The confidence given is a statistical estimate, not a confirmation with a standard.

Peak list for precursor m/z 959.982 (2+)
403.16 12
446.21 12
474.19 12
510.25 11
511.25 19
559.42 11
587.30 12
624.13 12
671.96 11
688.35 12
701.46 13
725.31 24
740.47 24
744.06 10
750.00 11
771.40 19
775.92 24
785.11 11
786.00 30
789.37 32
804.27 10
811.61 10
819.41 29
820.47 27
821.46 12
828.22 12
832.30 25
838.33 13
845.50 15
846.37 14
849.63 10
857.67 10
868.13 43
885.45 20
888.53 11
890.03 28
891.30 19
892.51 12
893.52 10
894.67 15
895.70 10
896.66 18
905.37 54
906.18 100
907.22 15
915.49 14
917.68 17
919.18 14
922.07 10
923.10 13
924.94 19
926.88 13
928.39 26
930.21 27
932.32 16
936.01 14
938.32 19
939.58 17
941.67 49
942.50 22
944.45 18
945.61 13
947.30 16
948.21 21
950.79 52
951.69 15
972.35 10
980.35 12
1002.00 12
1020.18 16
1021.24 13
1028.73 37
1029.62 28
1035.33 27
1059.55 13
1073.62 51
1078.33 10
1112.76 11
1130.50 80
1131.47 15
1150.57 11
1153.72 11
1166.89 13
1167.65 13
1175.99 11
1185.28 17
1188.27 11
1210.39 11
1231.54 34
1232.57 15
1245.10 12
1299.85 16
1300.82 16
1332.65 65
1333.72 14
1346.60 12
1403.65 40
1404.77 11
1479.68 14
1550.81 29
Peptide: ALAIFGDTGPC(cam)DAALDLAK
Match confidence: 0.99
PTMs: carbamidomethylation on C11
Formula: C84H135N21O28S
Calculated monoisotopic mass: 1917.9506 Da
Matched intensity: 25%
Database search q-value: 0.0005
From protein: Ribonuclease BN (rbn, Q8XCZ0)
Protein positions: 206-224
Organism: Escherichia coli
Neutral mass: 1917.949 Da
Stretches of unproven order: A1-L2, A3-I4, P10-D12, D16-K19
Identified fragments: 446.21 (y4), 559.42 (y5), 688.35 (b7), 701.46 (y7), 771.40 (b8-H2O), 775.92 (y15++), 789.37 (b8), 868.13 (y17++), 950.79 (precursor-H2O++), 1073.62 (y10), 1130.50 (y11), 1131.47 (y11 13C), 1231.54 (y12), 1232.57 (y12 13C), 1346.60 (y13), 1403.65 (y14), 1404.77 (y14 13C), 1550.81 (y15)

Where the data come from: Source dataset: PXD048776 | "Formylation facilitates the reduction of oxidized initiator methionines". Taxonomy: Escherichia coli. Sample conditions: method: C18 nanoLC, Orbitrap Fusion Lumos, positive mode, DDA CID. Peptides were generated by digestion with trypsin. Fragmentation: CID. Fragment masses are of low resolution, good to about 0.5 m/z.